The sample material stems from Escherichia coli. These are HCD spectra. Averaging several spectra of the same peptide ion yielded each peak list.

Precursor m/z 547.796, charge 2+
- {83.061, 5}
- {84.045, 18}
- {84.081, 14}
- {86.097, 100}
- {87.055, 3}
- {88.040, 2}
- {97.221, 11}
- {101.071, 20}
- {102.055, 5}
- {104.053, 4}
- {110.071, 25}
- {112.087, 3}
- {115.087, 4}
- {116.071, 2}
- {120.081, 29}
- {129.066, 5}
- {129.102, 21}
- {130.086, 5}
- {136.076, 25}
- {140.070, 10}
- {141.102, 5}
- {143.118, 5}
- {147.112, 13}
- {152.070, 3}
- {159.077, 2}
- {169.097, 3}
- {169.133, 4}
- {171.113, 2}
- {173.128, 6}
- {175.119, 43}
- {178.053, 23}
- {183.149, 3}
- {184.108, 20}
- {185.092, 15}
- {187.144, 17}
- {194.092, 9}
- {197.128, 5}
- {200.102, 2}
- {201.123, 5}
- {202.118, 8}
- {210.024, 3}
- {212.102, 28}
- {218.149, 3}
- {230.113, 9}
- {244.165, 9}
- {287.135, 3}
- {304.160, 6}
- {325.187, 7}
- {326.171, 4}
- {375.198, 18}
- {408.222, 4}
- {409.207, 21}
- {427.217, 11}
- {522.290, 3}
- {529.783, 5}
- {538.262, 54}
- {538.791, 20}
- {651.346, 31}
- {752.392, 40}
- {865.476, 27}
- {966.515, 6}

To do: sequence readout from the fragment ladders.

With a charge of 2+, the precursor at m/z 547.796 amounts to 1093.577 Da as a neutral molecule.

y series, read from the C-terminus, starting from water plus a proton (19.018):
y1 175.119: +156.101 = R
y2 304.160: +129.041 = E
y3 375.198: +71.038 = A
y4 538.262: +163.064 = Y
y5 651.346: +113.084 = L/I
y6 752.392: +101.046 = T
y7 865.476: +113.084 = L/I
y8 966.515: +101.039 = T
Difference between MH+ and the last y ion: 128.07 = Q

With a calculated mass of 1093.577 Da, QTLTLYAER is the matched peptide. Caveat: nothing in these steps tells L from I.

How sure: 99%
Assignments:
Imm-E-H2O: 84.045
Imm-L/I: 86.097
a1: 101.071
Imm-E: 102.055
Imm-R-NH3: 112.087
Imm-Y: 136.076
y1: 175.119
a2: 202.118
b2-H2O: 212.102
b2: 230.113
y2-NH3: 287.135
y2: 304.160
b3-H2O: 325.187
y3: 375.198
b4-NH3: 427.217
y4: 538.262
precursor-H2O^2: 538.791
y5: 651.346
y6: 752.392
y7: 865.476
y8: 966.515